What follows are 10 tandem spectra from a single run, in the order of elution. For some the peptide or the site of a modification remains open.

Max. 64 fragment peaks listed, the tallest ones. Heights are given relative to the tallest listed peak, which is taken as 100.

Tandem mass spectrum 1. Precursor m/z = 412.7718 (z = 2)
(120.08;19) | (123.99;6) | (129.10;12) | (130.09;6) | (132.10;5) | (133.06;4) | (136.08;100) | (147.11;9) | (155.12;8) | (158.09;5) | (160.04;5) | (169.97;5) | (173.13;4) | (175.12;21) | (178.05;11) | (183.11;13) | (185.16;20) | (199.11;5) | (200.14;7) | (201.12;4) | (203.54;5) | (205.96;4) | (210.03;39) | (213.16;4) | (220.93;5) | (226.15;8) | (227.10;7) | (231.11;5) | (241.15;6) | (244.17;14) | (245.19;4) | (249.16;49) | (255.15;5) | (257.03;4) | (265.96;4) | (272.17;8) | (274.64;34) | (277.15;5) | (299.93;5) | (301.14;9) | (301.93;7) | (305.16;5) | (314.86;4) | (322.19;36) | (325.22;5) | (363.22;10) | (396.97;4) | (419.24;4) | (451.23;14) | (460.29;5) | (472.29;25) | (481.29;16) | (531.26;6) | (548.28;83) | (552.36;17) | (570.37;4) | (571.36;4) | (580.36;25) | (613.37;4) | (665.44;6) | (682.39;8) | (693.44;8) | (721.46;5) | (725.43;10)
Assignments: -
Best candidate: no confident match

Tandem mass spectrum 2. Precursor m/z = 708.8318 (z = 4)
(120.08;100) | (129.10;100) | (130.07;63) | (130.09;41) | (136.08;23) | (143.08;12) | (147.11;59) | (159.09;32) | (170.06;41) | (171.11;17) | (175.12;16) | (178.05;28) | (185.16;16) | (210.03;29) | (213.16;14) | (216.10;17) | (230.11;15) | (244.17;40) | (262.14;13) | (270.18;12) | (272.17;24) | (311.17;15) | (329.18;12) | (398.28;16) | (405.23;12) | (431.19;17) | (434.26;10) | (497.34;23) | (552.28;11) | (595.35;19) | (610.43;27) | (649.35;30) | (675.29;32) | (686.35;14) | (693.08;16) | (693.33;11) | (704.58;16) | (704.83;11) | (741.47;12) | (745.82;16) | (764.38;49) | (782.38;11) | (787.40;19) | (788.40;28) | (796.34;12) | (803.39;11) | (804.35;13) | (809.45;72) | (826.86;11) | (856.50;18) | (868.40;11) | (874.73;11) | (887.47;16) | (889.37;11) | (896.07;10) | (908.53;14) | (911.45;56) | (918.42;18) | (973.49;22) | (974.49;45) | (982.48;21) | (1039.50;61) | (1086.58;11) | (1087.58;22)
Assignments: imm(F) (120.08), y1-H2O (129.10), y1-NH3 (130.09), y1 (147.11), a2 (185.16), b2 (213.16), b7²⁺ (405.23), b5 (595.35), y16³⁺ (675.29), precursor-NH3⁴⁺ (704.58), precursor-NH3⁴⁺ isotope (704.83), y6 (803.39), b7 (809.45), y14²⁺ (889.37), b22³⁺ (896.07), b8 (908.53)
Best candidate: LVRPEVDVM(ox)C(cam)TAFHDNEETFLKK + a calcium ion in place of two protons (+37.947 Da) (site open)
Posterior probability: 0.40
Alternative assignments: other, 0.60

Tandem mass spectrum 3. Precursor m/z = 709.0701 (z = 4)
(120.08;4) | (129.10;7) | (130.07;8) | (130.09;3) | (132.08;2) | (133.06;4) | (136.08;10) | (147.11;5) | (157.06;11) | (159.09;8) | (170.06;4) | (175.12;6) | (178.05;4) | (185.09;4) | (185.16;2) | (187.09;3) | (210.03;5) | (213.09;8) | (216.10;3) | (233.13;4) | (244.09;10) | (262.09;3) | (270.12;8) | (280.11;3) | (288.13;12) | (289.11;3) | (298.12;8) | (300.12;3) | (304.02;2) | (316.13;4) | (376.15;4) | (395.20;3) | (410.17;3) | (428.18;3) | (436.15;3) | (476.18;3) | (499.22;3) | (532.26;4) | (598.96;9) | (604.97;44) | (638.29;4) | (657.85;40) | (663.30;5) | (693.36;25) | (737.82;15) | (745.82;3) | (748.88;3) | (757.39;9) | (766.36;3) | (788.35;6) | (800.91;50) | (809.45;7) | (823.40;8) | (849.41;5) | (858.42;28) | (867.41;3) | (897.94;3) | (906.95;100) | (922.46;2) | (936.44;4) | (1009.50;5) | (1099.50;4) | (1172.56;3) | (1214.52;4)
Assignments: imm(F) (120.08), y1-H2O (129.10), y1-NH3 (130.09), y1 (147.11), imm(W) (159.09), b11²⁺ (638.29), y6 (766.36), y7-H2O (849.41), y7 (867.41), b9-H2O (1099.50)
Best candidate: KNETLFHSC(cam)SAPM(ox)VC(cam)WTVC(cam)SC(cam)LK as its M+2 isotope
Posterior probability: 0.55
Alternative assignments: other, 0.45

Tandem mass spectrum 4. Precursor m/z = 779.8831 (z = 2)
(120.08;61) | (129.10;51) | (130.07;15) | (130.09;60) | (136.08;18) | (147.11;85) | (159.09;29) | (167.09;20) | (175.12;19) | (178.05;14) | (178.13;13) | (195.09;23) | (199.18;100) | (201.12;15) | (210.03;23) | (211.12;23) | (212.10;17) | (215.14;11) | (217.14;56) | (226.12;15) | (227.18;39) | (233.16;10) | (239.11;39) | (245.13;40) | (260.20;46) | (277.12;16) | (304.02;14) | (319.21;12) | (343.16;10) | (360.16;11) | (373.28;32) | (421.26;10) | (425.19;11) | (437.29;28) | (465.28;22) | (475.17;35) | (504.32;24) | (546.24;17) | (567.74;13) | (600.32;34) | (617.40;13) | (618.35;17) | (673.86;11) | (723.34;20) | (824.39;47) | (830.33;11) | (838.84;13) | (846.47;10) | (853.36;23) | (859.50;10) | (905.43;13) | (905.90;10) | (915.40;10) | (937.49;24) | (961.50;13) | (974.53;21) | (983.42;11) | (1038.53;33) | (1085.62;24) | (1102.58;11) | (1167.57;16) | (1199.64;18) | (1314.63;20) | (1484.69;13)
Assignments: imm(F) (120.08), y1 (175.12), a2 (217.14), b2 (245.13), y7 (723.34), y8 (824.39), y9 (937.49), y10 (1038.53), y11 (1167.57), y12 (1314.63)
Best candidate: MLFETLTCSSGTLR
Posterior probability: 0.99
Chemical formula: C66H111N17O22S2
Error: -0.9 ppm
Matched intensity: 22%

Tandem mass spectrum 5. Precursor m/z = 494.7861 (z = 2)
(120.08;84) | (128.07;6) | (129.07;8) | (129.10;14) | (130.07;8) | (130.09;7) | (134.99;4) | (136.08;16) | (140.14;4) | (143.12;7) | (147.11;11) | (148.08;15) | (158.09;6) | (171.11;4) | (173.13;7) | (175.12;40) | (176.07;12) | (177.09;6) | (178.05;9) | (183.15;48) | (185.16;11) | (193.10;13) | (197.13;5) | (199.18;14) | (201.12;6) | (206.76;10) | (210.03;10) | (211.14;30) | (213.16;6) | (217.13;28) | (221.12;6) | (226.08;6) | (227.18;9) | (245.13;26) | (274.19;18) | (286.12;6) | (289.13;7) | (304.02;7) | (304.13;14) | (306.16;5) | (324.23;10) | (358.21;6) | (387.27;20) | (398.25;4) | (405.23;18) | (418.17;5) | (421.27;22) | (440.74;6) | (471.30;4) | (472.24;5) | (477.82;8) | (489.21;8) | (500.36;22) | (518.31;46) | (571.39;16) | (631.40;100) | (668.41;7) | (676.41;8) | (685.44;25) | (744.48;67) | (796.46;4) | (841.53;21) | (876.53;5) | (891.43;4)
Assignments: y1-NH3 (158.09), a2 (173.13), y1 (175.12), b2 (201.12), y2 (274.19), y3 (387.27), b4 (418.17), b5 (489.21), y4 (500.36), y5 (571.39)
Best candidate: LSGC(cam)AIIVR
Posterior probability: 0.90
Chemical formula: C42H77N13O12S
Error: +4.2 ppm
Matched intensity: 15%
Peptide ends: one end was not made by the enzyme

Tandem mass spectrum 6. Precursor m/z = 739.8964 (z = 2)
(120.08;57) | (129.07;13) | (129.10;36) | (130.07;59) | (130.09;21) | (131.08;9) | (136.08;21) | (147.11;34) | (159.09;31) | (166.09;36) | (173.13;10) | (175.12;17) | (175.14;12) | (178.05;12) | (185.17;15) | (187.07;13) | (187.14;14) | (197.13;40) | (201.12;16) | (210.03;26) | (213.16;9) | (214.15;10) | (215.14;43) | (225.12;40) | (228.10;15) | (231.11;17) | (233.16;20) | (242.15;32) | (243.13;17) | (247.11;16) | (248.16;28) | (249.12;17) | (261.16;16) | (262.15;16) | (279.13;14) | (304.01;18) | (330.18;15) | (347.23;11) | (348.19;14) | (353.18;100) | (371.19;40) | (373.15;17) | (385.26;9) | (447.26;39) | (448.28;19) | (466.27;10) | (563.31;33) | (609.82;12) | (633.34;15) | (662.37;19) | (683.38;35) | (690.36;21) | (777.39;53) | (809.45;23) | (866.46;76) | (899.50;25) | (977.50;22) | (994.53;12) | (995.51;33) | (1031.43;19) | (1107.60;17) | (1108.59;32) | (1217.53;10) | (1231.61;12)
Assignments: imm(F) (120.08), y1-H2O (129.10), y1-NH3 (130.09), y1 (147.11), internal TV-CO (173.13), internal TV (201.12), internal LQ-CO (214.15), a2 (215.14), b2-H2O (225.12), internal LQ (242.15), b2 (243.13), y2 (248.16), y3 (347.23), b3-H2O (353.18), b3 (371.19), y4 (448.28), b4-H2O (466.27), y5 (563.31), y11-NH3²⁺ (609.82), y6 (662.37), y7 (809.45), y8 (866.46), y9-NH3 (977.50), y9 (994.53), y10 (1107.60)
Best candidate: ELQLQGFVDTVTK as its M+1 isotope
Posterior probability: 0.80
Alternative assignments: ELQLQ(deam)GFVDTVTK, 0.10
Deamidation and a 13C precursor both add about 1 Da.

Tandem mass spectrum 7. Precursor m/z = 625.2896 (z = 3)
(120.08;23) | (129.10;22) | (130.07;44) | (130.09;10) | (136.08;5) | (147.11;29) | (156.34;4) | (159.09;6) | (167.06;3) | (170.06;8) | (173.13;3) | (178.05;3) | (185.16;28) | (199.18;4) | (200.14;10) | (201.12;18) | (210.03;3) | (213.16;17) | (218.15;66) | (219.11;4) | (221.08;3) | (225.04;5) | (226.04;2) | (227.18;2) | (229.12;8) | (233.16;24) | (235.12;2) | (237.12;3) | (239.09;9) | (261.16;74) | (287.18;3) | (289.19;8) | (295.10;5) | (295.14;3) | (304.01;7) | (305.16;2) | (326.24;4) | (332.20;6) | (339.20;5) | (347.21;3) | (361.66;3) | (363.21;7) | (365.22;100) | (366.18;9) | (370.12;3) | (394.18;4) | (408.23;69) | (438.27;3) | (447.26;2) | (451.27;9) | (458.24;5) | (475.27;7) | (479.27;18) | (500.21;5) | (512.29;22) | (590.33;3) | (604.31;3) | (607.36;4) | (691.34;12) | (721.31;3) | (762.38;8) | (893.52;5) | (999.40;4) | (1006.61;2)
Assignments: y1-H2O (129.10), y1-NH3 (130.09), imm(Y) (136.08), y1 (147.11), imm(W) (159.09), a2 (185.16), y2-H2O (200.14), y2-NH3 (201.12), b2 (213.16), y2 (218.15), y3 (289.19), b3 (326.24), y4-NH3 (458.24), y4 (475.27), y5 (604.31), y6 (691.34), b6 (721.31), y7 (762.38), b8 (999.40)
Best candidate: LVILDNYDLASEWAAK with an iron(III) ion in place of three protons (+52.911 Da); the site is not settled
Posterior probability: 0.90

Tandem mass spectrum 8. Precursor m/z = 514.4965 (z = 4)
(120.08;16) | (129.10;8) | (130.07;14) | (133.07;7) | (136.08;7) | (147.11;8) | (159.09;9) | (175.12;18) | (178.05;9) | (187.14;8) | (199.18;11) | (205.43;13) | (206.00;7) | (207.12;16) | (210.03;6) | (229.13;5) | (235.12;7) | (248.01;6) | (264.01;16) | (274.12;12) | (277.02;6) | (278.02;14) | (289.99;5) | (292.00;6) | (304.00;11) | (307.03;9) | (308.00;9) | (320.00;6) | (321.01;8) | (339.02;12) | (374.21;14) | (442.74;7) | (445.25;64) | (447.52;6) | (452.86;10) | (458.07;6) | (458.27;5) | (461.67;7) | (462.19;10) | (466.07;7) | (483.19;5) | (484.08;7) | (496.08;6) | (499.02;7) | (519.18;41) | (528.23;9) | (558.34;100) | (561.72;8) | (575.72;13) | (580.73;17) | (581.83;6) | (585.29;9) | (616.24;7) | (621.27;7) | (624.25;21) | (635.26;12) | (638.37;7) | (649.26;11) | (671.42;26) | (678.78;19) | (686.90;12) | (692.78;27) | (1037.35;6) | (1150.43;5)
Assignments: imm(W) (159.09), y1 (175.12), y2-NH3 (229.13), a2 (274.12), y3 (374.21), y4 (445.25), y5 (558.34), y15³⁺ (585.29), y6 (671.42), b11²⁺ (692.78), b8 (1037.35), b9 (1150.43)
Best candidate: DWPELQDDIPHILAQAR plus a calcium ion in place of two protons (+37.947 Da), site not determined
Posterior probability: 0.90

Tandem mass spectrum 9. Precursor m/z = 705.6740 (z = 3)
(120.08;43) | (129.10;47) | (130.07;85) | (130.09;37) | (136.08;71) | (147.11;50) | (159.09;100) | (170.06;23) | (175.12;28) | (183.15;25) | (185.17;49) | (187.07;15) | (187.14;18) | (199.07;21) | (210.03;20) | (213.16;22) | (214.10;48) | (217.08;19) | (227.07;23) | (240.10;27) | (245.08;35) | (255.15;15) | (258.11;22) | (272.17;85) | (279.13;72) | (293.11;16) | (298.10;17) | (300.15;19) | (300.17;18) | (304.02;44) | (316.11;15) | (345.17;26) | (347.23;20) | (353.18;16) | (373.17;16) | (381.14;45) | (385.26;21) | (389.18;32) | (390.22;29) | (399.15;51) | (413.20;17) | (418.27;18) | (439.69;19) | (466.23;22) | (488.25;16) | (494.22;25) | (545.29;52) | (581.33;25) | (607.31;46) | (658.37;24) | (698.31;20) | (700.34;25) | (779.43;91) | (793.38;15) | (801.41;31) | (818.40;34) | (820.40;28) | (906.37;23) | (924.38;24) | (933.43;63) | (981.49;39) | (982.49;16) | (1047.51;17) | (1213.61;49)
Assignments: y1-H2O (129.10), y1-NH3 (130.09), imm(Y) (136.08), y1 (147.11), imm(W) (159.09), a2 (217.08), b2-H2O (227.07), b2 (245.08), b3-H2O (298.10), b3 (316.11), y3 (347.23), y7²⁺ (390.22), b4-H2O (399.15), y4 (418.27), y5 (581.33), y11²⁺ (607.31), b6-H2O (698.31), y12²⁺ (700.34), y7 (779.43), y13²⁺ (793.38), y11 (1213.61)
Best candidate: EDATIWWPLSDPTYATVK + a sodium ion in place of a proton (+21.982 Da) (site open)
Posterior probability: 0.90

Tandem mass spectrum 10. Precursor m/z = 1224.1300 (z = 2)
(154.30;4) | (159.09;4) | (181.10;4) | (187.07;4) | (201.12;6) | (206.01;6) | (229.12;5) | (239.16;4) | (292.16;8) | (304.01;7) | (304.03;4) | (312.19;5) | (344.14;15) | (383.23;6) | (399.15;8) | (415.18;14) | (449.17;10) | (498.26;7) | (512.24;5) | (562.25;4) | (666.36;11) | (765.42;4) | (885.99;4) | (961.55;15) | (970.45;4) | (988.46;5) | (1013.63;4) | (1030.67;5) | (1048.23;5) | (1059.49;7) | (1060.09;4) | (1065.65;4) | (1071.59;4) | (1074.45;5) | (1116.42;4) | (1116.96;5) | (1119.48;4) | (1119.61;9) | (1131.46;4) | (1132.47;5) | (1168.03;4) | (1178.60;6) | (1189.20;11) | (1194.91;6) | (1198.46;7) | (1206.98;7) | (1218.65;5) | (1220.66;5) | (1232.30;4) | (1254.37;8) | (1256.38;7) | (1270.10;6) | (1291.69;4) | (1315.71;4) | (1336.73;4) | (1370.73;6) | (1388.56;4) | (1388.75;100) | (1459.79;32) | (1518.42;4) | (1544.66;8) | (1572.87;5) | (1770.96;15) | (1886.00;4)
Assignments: internal DA (187.07), a2 (201.12), b2 (229.12), internal PTL (312.19), b3 (344.14), internal PTLA (383.23), b4 (415.18), internal DAFD (449.17), b5 (562.25), y6 (666.36), y7 (765.42), y18²⁺ (885.99), y9 (961.55), b9-H2O (970.45), b9 (988.46), b10 (1059.49), y11 (1119.61), y12 (1220.66), y13 (1291.69), y14-H2O (1370.73), y14 (1388.75), y15 (1459.79), y16 (1572.87), y18 (1770.96), y19 (1886.00)
Best candidate: DIDAFDPTLAPATGTPVVGGLTYR
Posterior probability: 0.99
Chemical formula: C110H171N27O36
Error: +3.0 ppm
Matched intensity: 59%
Peptide ends: one end was not made by the enzyme

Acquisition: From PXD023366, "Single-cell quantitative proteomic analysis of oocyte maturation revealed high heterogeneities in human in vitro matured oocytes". The sample was obtained from Homo sapiens. The sample: material: oocyte (single cell); time: metaphase II; treatment: in vivo maturation. Digestion: trypsin. Acquisition details: instrument Q Exactive HF, fragmentation HCD.